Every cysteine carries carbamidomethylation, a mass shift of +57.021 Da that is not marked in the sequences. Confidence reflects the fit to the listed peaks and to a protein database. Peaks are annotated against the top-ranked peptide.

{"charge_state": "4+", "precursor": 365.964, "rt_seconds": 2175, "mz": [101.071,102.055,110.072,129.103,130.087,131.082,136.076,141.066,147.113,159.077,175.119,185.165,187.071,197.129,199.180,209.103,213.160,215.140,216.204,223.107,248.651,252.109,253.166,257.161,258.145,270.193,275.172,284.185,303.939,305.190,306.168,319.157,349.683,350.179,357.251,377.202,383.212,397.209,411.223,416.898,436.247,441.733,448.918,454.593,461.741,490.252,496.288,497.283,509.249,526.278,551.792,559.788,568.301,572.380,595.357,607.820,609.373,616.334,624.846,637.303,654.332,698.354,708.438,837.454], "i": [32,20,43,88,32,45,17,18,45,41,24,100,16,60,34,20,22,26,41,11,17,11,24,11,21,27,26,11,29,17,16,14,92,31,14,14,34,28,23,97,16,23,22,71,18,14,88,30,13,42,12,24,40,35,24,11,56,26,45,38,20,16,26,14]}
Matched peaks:
185.165 → a2
416.898 → y10(3+)
129.103 → y1-18
496.288 → internal IRPE
454.593 → y11(3+)
147.113 → y1
624.846 → y10(2+)
110.072 → imm(H)
526.278 → y4
568.301 → y9(2+)
637.303 → y5-17
130.087 → y1-17
101.071 → imm(Q)
708.438 → b6
616.334 → y10-17(2+)
275.172 → y2
559.788 → y9-17(2+)
213.160 → b2
258.145 → y2-17
102.055 → imm(E)
654.332 → y5
377.202 → y6(2+)
319.157 → y5-17(2+)
490.252 → y8(2+)
509.249 → y4-17
257.161 → y2-18
Likeliest peptide: VLIRPEVQNHQK - high
Calculated monoisotopic mass: 1459.8259 Da
Intensity explained: 50%
Bonds covered: 9 of 11
Source protein: Pleckstrin homology domain containing, family A member 5 (Plekha5, E9Q6H8)
Position in protein: 305-316
Protein's organism: Mus musculus
Residues whose order the peaks leave open: P5-E6, N9-H10

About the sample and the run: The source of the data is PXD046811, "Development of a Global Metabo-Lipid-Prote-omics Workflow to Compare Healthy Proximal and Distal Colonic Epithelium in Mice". The sample is from Mus musculus. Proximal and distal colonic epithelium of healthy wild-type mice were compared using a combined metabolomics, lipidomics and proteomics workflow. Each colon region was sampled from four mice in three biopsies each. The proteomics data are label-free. Recorded for this sample: genotype: wild type; health: healthy. The digest was prepared with trypsin. Note that the data were acquired on Q Exactive HF-X with HCD fragmentation.